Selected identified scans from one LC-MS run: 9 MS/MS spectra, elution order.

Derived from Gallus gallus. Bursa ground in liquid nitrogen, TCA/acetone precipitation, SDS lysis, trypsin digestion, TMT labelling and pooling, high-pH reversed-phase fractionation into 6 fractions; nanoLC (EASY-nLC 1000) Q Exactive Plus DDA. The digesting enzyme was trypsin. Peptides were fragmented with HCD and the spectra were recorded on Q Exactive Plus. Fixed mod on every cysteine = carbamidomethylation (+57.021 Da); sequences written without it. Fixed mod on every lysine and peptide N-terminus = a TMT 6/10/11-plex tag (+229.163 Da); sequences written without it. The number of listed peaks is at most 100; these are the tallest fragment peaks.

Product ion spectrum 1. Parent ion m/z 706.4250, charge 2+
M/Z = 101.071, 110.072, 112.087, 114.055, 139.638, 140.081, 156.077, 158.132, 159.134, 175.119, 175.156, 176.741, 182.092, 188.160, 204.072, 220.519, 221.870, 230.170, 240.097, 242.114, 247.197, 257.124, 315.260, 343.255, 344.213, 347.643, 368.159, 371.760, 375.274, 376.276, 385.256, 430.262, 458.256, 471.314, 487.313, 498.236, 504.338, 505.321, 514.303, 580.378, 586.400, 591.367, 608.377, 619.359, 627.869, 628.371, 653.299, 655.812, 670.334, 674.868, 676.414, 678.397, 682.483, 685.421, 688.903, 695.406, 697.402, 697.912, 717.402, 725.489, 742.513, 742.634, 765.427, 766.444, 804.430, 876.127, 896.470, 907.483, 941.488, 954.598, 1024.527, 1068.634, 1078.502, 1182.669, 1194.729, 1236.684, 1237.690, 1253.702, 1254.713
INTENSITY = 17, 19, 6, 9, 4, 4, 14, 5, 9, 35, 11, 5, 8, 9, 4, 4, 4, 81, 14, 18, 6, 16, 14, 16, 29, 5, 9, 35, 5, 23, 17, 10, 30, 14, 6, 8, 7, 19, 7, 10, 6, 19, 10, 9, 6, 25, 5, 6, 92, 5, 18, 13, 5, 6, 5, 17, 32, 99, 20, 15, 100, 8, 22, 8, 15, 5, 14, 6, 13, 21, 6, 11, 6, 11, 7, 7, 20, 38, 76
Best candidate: NNPDKPLR
Confidence in the match: highly likely
Mods: only the fixed ones | Formula: C56[13C]8H108N16[15N]2O17
Peaks accounted for: 112.087 -> Imm-R-NH3 | 175.119 -> y(1) | 230.170 -> intact tag | 344.213 -> b(1) | 371.760 -> y(4)++ | 385.256 -> y(3) | 430.262 -> a(2) | 458.256 -> b(2) | 514.303 -> b(5)++ | 670.334 -> b(4) | 697.912 -> prec-NH3++ | 725.489 -> y(4)-NH3 | 742.513 -> y(4) | 954.598 -> y(6) | 1068.634 -> y(7)

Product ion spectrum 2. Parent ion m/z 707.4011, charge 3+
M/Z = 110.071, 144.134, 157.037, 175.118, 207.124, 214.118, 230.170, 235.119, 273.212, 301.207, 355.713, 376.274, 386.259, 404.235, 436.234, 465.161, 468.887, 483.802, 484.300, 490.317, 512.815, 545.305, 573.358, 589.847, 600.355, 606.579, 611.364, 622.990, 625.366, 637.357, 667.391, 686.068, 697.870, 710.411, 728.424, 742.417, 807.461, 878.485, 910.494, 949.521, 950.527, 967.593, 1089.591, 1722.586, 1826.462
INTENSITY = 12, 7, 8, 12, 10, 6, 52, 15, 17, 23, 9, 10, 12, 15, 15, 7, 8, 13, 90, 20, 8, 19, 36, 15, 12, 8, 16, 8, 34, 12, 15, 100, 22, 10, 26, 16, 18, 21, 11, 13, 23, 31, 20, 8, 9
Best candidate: APKPDGPGAPHM[+15.9949]GGK
Confidence in the match: almost certain
Mods: oxidation on M12 | Formula: C85[13C]12H157N22[15N]3O25S
Peaks accounted for: 110.071 -> Imm-H | 230.170 -> intact tag | 273.212 -> a(1) | 301.207 -> b(1) | 376.274 -> y(1) | 404.235 -> y(6)-CH4SO++ | 436.234 -> y(6)++ | 484.300 -> b(5)++ | 490.317 -> y(3) | 512.815 -> b(6)++ | 589.847 -> b(8)++ | 625.366 -> b(9)++ | 637.357 -> y(4) | 667.391 -> int(PKPD) | 686.068 -> prec-CH4SO+++ | 710.411 -> y(5)-CH4SO | 742.417 -> b(11)++ | 807.461 -> y(6)-CH4SO | 910.494 -> y(14)++ | 967.593 -> b(5) | 1089.591 -> y(10)-CH4SO

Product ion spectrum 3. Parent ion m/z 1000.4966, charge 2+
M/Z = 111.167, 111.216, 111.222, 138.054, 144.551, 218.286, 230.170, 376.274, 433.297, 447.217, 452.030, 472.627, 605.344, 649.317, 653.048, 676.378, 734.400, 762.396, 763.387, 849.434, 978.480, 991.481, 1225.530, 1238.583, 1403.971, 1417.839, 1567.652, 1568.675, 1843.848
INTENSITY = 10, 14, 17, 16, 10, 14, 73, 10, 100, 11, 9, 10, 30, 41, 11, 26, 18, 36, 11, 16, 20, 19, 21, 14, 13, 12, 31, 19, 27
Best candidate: GCTTISECSVAGDGK
Confidence in the match: almost certain
Mods: only the fixed ones | Formula: C75[13C]8H140N20[15N]2O30S2
Peaks accounted for: 230.170 -> intact tag | 376.274 -> y(1) | 433.297 -> y(2) | 447.217 -> b(2) | 605.344 -> y(4) | 649.317 -> b(4) | 676.378 -> y(5) | 734.400 -> a(5) | 762.396 -> b(5) | 849.434 -> b(6) | 978.480 -> b(7) | 991.481 -> prec-H2O++ | 1225.530 -> b(9) | 1238.583 -> y(10)

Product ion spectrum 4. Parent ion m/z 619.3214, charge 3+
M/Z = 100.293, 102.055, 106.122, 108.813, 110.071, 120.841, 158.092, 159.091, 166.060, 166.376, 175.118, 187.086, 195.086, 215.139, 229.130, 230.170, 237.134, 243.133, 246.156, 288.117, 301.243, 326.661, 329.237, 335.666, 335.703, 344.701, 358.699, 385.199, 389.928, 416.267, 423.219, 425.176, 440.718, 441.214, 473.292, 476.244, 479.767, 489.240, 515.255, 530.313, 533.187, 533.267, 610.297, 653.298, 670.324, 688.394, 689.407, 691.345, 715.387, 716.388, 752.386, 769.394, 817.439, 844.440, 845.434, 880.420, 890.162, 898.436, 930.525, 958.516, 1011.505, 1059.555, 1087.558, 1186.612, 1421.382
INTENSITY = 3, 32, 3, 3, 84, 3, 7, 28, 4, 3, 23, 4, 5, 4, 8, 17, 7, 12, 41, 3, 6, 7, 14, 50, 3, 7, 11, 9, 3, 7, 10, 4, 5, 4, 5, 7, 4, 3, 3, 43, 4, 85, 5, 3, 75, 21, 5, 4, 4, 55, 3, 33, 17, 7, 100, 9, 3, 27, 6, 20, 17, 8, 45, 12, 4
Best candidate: VSGGWELEVHGTEAR
Confidence in the match: almost certain
Mods: only the fixed ones | Formula: C78[13C]4H127N22[15N]O26
Peaks accounted for: 102.055 -> Imm-E | 110.071 -> Imm-H | 158.092 -> y(1)-NH3 | 159.091 -> Imm-W | 175.118 -> y(1) | 195.086 -> int(HG) | 215.139 -> int(EL-CO) | 229.130 -> y(2)-NH3 | 230.170 -> intact tag | 237.134 -> int(VH) | 243.133 -> int(EL) | 246.156 -> y(2) | 288.117 -> int(GTE) | 301.243 -> a(1) | 326.661 -> y(6)-H2O++ | 329.237 -> b(1) | 335.666 -> y(6)++ | 385.199 -> y(7)++ | 416.267 -> b(2) | 425.176 -> int(HGTE) | 440.718 -> y(8)-H2O++ | 473.292 -> b(3) | 476.244 -> y(4) | 515.255 -> y(5)-H2O | 530.313 -> b(4) | 533.267 -> y(5) | 653.298 -> y(6)-NH3 | 670.324 -> y(6) | 688.394 -> a(5) | 716.388 -> b(5) | 769.394 -> y(7) | 817.439 -> a(6) | 845.434 -> b(6) | 880.420 -> y(8)-H2O | 898.436 -> y(8) | 930.525 -> a(7) | 958.516 -> b(7) | 1087.558 -> b(8)

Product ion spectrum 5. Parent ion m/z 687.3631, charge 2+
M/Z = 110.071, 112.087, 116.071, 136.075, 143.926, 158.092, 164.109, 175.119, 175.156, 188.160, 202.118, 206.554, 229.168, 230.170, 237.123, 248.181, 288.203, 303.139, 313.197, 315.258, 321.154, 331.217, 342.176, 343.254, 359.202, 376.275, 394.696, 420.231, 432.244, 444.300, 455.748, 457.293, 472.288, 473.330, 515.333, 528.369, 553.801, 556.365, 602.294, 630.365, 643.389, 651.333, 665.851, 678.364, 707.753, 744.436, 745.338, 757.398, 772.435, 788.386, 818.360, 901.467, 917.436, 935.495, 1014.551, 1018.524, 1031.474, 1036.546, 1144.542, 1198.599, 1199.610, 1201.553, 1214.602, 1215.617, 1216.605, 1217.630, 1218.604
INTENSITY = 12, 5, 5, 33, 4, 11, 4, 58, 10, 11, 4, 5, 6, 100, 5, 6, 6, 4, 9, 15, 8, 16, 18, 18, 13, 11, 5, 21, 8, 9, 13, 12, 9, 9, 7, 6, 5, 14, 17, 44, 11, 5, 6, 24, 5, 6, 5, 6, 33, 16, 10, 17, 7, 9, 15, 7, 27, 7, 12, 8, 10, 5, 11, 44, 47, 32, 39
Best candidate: INVSEYTYR
Confidence in the match: highly likely
Mods: only the fixed ones | Formula: C59[13C]4H97N14[15N]O19
Peaks accounted for: 112.087 -> Imm-R-NH3 | 136.075 -> Imm-Y | 158.092 -> y(1)-NH3 | 175.119 -> y(1) | 230.170 -> intact tag | 315.258 -> a(1) | 321.154 -> y(2)-NH3 | 343.254 -> b(1) | 457.293 -> b(2) | 528.369 -> a(3) | 556.365 -> b(3) | 602.294 -> y(4) | 643.389 -> b(4) | 678.364 -> prec-H2O++ | 772.435 -> b(5) | 818.360 -> y(6) | 917.436 -> y(7) | 935.495 -> b(6) | 1018.524 -> b(7)-H2O | 1031.474 -> y(8) | 1036.546 -> b(7) | 1199.610 -> b(8)

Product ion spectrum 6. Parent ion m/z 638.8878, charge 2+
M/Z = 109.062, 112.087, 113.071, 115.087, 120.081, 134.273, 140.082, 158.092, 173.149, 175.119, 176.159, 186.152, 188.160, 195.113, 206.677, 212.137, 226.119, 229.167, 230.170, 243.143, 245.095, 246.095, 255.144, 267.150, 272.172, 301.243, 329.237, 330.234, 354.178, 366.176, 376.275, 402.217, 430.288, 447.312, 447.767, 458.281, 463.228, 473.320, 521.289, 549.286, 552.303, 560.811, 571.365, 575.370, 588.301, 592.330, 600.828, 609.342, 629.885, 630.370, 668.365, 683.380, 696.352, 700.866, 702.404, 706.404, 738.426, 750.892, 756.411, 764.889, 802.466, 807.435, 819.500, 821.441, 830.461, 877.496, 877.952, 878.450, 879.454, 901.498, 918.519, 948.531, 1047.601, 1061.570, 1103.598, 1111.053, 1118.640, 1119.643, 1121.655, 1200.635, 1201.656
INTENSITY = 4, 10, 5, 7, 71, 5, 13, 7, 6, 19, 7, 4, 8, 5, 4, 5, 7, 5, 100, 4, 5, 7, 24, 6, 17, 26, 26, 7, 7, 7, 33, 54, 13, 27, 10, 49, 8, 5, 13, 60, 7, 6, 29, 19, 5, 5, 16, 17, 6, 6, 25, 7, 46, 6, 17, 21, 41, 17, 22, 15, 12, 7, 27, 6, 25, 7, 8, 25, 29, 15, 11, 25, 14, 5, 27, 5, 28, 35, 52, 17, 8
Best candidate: VELMQAK
Confidence in the match: almost certain
Mods: only the fixed ones | Formula: C51[13C]8H103N11[15N]2O15S
Peaks accounted for: 230.170 -> intact tag | 301.243 -> a(1) | 329.237 -> b(1) | 376.275 -> y(1) | 430.288 -> a(2) | 447.312 -> y(2) | 458.281 -> b(2) | 571.365 -> b(3) | 575.370 -> y(3) | 629.885 -> prec-H2O++ | 630.370 -> prec-NH3++ | 702.404 -> b(4) | 706.404 -> y(4) | 802.466 -> y(5)-NH3 | 819.500 -> y(5) | 830.461 -> b(5) | 901.498 -> b(6) | 948.531 -> y(6)

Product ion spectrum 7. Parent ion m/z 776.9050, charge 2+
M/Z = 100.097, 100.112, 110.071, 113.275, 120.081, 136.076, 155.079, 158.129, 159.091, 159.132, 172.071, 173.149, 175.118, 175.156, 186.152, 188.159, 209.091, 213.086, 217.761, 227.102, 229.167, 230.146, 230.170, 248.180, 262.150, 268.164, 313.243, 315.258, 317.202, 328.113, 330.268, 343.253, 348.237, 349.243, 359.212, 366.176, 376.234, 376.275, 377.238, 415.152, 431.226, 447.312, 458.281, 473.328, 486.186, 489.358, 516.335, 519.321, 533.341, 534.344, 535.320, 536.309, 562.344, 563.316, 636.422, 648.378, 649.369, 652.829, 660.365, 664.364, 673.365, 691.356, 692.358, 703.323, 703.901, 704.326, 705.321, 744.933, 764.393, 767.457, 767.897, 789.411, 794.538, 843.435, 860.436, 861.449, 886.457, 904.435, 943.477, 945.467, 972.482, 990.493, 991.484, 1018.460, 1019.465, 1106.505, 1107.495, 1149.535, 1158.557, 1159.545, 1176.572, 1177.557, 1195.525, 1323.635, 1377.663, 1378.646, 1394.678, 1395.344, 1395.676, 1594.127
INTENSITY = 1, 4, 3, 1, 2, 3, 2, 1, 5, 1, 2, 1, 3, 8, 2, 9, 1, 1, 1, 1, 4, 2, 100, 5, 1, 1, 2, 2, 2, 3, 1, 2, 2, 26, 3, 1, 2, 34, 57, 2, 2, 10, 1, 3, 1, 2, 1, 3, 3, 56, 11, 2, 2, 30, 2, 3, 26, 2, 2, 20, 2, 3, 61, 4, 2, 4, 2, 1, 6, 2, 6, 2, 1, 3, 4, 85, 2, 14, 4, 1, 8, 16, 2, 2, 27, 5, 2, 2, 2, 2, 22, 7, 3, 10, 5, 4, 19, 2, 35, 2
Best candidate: FWEPDDSAK
Confidence in the match: almost certain
Mods: only the fixed ones | Formula: C66[13C]8H107N13[15N]2O21
Peaks accounted for: 120.081 -> Imm-F | 159.091 -> Imm-W | 209.091 -> int(EP-H2O) | 213.086 -> int(PD) | 227.102 -> int(EP) | 230.170 -> intact tag | 328.113 -> int(PDD) | 349.243 -> a(1) | 376.275 -> y(1) | 377.238 -> b(1) | 431.226 -> y(6)++ | 447.312 -> y(2) | 486.186 -> int(PDDSA) | 516.335 -> y(3)-H2O | 534.344 -> y(3) | 535.320 -> a(2) | 563.316 -> b(2) | 649.369 -> y(4) | 664.364 -> a(3) | 692.358 -> b(3) | 764.393 -> y(5) | 767.897 -> prec-H2O++ | 789.411 -> b(4) | 843.435 -> y(6)-H2O | 861.449 -> y(6) | 904.435 -> b(5) | 972.482 -> y(7)-H2O | 990.493 -> y(7) | 1019.465 -> b(6) | 1106.505 -> b(7) | 1158.557 -> y(8)-H2O | 1176.572 -> y(8)

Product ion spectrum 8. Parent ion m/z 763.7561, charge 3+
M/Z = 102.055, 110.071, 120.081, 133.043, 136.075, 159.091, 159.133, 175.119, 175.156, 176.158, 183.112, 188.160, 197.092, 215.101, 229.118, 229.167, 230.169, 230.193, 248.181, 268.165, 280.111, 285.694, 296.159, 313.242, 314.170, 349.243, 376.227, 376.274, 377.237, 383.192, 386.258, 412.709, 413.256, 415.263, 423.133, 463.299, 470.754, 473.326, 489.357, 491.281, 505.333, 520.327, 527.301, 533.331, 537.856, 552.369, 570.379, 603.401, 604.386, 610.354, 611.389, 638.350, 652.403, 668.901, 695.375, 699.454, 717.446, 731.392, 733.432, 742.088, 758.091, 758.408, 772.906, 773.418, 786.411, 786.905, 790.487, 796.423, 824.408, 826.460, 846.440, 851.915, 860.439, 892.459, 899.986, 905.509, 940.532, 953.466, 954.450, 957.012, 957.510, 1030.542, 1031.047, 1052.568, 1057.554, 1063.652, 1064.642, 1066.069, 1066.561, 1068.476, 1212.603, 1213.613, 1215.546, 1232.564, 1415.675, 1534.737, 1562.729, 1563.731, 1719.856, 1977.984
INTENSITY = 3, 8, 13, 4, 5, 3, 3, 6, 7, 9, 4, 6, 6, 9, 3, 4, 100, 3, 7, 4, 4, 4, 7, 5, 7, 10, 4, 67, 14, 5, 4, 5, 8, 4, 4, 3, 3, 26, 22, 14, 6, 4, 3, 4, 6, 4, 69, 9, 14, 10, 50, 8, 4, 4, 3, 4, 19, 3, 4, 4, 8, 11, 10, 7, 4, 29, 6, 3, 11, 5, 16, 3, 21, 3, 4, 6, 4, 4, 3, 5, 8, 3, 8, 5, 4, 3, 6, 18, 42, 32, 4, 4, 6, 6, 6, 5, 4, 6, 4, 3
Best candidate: FNFGEEDFKFPPK
Confidence in the match: almost certain
Mods: only the fixed ones | Formula: C102[13C]12H164N19[15N]3O27
Peaks accounted for: 102.055 -> Imm-E | 120.081 -> Imm-F | 230.169 -> intact tag | 285.694 -> y(3)++ | 349.243 -> a(1) | 376.274 -> y(1) | 377.237 -> b(1) | 473.326 -> y(2) | 491.281 -> b(2) | 505.333 -> int(FK) | 537.856 -> y(5)++ | 552.369 -> y(3)-H2O | 570.379 -> y(3) | 610.354 -> a(3) | 611.389 -> y(6)++ | 638.350 -> b(3) | 652.403 -> int(FKF) | 668.901 -> y(7)++ | 695.375 -> b(4) | 717.446 -> y(4) | 733.432 -> y(8)++ | 786.905 -> b(9)++ | 824.408 -> b(5) | 826.460 -> y(10)++ | 851.915 -> b(10)-NH3++ | 860.439 -> b(10)++ | 899.986 -> y(11)++ | 953.466 -> b(6) | 957.012 -> y(12)++ | 957.510 -> y(12)++ isotope | 1068.476 -> b(7) | 1215.546 -> b(8) | 1719.856 -> b(10)

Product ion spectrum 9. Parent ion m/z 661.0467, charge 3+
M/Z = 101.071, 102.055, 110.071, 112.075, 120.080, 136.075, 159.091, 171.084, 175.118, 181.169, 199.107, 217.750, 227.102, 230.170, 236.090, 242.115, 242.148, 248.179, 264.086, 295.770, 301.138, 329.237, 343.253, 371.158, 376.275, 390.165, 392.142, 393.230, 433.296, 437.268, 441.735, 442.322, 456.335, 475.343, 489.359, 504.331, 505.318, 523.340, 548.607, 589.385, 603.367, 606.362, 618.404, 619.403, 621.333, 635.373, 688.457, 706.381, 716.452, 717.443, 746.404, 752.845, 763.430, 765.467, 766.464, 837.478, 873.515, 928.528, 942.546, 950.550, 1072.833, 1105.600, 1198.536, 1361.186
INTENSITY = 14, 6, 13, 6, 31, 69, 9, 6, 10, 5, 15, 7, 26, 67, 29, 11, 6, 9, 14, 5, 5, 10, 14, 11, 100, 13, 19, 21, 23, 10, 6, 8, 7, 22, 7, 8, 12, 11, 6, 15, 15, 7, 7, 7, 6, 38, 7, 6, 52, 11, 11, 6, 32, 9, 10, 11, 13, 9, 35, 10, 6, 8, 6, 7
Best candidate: YPILPEYLQCVK
Confidence in the match: almost certain
Mods: only the fixed ones | Formula: C88[13C]8H151N17[15N]2O23S
Peaks accounted for: 101.071 -> Imm-Q | 102.055 -> Imm-E | 136.075 -> Imm-Y | 230.170 -> intact tag | 376.275 -> y(1) | 390.165 -> int(PEY) | 393.230 -> b(1) | 475.343 -> y(2) | 603.367 -> b(3) | 635.373 -> y(3) | 688.457 -> a(4) | 716.452 -> b(4) | 746.404 -> y(4)-NH3 | 763.430 -> y(4) | 942.546 -> b(6) | 1105.600 -> b(7)